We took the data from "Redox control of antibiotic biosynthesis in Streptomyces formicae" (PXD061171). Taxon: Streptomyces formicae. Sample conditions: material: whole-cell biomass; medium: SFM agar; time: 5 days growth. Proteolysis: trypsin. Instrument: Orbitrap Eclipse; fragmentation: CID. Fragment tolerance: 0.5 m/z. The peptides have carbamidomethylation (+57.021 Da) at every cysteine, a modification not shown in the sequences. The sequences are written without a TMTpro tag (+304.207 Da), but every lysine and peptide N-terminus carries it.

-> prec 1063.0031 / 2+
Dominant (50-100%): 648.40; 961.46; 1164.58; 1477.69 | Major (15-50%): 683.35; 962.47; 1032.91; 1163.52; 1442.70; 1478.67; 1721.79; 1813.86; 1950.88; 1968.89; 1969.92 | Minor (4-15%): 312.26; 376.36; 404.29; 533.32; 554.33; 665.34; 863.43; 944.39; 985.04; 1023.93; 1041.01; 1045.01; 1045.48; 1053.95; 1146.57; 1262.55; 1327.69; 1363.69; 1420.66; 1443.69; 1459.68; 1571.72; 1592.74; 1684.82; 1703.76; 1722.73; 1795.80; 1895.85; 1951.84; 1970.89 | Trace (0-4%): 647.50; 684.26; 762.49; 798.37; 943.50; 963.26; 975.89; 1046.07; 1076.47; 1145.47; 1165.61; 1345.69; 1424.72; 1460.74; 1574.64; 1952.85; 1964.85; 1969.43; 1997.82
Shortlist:
  VEDGGTVSDYDEIEHR (almost certain, 99%)
Mods: only the fixed ones
Elemental formula: C83[13C]7H138N22[15N]2O35
Monoisotopic mass: 2123.9932 Da
Explained intensity: 76%
Observed mass: 2123.992 Da
Order not shown by the fragments: none
Annotated peaks: 312.26 = y2, 554.33 = y4, 683.35 = y5, 798.37 = y6, 961.46 = y7, 1076.47 = y8, 1163.52 = y9, 1262.55 = y10, 1363.69 = y11, 1420.66 = y12, 1477.69 = y13, 1592.74 = y14, 1721.79 = y15, 404.29 = b1, 533.32 = b2, 648.40 = b3, 762.49 = b5, 863.43 = b6, 1164.58 = b9, 1327.69 = b10, 1442.70 = b11, 1571.72 = b12, 1684.82 = b13, 1813.86 = b14, 1950.88 = b15, 665.34 = y5-H2O, 943.50 = y7-H2O, 1145.47 = y9-H2O, 1345.69 = y11-H2O, 1459.68 = y13-H2O, 1574.64 = y14-H2O, 1703.76 = y15-H2O, 1424.72 = b11-H2O, 1795.80 = b14-H2O, 376.36 = a1, 1053.95 = precursor-H2O(2+), 684.26 = y5 13C, 1165.61 = b9 13C, 1443.69 = b11 13C, 1478.67 = y13 13C, 1722.73 = y15 13C, 1951.84 = b15 13C